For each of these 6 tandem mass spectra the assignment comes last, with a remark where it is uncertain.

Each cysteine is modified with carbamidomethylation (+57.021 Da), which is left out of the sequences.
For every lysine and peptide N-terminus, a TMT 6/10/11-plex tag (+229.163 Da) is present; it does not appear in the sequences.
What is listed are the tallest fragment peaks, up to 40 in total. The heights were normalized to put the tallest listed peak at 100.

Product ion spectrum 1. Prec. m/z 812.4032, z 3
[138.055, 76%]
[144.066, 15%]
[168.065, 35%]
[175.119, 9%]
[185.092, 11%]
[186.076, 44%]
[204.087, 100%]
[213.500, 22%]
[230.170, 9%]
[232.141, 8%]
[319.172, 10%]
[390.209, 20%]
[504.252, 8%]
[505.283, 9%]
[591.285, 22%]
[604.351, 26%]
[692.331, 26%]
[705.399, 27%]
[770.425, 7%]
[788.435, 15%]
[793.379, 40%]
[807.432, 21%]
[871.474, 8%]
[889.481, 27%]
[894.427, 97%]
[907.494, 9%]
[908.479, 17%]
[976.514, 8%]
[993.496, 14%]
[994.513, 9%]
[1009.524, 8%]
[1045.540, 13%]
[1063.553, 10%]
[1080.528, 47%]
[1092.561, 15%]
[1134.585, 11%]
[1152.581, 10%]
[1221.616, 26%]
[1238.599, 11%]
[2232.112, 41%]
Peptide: unidentified
Measured neutral mass: 2434.188 Da

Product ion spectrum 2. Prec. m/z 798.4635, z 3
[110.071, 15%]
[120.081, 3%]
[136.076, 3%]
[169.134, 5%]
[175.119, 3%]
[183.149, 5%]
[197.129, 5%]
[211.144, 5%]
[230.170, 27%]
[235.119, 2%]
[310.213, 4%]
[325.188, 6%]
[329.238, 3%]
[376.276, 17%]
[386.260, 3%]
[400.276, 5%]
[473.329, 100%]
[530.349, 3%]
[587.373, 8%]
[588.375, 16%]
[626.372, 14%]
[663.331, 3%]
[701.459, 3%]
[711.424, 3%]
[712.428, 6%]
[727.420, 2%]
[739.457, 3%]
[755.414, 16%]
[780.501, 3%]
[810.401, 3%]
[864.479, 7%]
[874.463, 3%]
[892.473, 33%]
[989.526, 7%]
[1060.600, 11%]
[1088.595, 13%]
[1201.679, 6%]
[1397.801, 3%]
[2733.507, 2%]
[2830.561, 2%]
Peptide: not identified
Measured neutral mass: 2392.369 Da

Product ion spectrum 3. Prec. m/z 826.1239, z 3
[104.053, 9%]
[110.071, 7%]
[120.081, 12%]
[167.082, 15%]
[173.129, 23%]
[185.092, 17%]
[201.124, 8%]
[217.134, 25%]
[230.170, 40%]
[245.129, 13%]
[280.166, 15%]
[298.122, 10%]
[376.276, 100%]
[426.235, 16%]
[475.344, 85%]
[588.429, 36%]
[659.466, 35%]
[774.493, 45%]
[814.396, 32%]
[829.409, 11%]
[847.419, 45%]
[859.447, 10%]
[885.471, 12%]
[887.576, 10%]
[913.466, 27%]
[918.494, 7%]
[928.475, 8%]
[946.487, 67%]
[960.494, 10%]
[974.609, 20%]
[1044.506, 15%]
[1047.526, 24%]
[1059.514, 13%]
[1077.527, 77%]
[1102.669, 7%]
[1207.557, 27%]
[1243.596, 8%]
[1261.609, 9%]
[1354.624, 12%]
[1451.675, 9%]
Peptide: MQREEQCILYLGPRPK
Confidence: low
Measured neutral mass: 2475.350 Da
Interpreted peaks:
m/z 376.276: y1
m/z 847.419: b11++
m/z 104.053: imm. M
m/z 230.170: tag ion

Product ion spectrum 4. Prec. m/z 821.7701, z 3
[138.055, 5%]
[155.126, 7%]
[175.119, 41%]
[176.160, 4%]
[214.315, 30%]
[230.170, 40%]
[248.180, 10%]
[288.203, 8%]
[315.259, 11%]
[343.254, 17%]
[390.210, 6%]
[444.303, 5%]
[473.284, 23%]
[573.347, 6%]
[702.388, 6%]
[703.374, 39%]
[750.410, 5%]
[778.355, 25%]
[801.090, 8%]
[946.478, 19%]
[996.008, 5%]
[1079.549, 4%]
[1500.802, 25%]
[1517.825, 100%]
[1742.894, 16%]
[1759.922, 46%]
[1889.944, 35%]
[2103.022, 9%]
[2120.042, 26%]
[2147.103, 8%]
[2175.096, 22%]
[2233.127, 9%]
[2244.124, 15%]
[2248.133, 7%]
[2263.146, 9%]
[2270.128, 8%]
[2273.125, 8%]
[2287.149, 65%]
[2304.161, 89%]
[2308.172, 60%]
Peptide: unassigned
Measured neutral mass: 2462.288 Da

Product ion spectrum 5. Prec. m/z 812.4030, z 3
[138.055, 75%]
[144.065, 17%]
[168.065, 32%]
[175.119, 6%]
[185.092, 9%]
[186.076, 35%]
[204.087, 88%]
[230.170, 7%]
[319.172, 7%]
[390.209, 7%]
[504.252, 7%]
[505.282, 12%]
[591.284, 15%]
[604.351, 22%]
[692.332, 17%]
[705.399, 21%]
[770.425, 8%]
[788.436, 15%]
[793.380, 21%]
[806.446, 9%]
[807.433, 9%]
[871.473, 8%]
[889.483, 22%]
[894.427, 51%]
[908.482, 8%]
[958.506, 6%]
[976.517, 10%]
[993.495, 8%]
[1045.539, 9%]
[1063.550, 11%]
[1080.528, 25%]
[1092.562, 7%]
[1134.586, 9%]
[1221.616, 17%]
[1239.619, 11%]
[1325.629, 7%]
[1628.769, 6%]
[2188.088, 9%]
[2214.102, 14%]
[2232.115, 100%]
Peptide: no peptide assigned
Measured neutral mass: 2434.187 Da

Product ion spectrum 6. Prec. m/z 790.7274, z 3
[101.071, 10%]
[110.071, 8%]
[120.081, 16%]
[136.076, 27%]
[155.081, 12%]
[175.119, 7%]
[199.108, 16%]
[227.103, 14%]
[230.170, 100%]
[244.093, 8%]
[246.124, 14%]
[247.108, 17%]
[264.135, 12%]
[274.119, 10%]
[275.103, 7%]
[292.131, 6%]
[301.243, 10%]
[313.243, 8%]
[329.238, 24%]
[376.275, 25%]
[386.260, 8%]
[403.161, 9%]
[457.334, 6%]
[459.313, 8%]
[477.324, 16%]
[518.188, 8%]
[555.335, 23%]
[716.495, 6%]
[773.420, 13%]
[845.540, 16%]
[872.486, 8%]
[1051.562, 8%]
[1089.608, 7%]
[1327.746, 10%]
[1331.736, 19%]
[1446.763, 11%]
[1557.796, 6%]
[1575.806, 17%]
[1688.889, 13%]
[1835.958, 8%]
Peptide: unassigned
Measured neutral mass: 2369.160 Da

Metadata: The analysed material came from Homo sapiens. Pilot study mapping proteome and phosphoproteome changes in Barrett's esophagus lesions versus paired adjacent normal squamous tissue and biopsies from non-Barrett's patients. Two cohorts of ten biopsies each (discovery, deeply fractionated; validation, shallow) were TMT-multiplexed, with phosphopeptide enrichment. Proteolysis: trypsin. Run on Q Exactive HF-X. These are deconvoluted peaks, so an ion of higher charge, the precursor included, can appear at its 1+ m/z.